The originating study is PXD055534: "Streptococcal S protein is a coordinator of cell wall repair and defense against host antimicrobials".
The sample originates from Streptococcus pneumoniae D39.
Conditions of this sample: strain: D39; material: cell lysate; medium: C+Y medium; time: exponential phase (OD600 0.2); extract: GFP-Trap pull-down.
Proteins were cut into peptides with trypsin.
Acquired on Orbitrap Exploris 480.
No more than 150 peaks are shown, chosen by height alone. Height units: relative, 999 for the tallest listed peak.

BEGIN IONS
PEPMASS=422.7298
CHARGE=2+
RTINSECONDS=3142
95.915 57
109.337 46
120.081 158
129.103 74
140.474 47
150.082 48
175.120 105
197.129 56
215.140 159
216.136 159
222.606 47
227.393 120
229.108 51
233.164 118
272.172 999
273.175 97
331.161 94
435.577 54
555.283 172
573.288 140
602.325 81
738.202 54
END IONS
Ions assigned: y1 +R at 175.120, y2 +P at 272.172, b4 at 331.161, b6 +LE at 573.288, b6-H2O at 555.283, a3 at 216.136, y2 13C at 273.175
Match: TAASLEPR, high, 90%
Formula: C35H61N11O13 | Theoretical neutral mass: 843.4450 Da | Explained intensity: 60% | Bond coverage: 3 of 7 | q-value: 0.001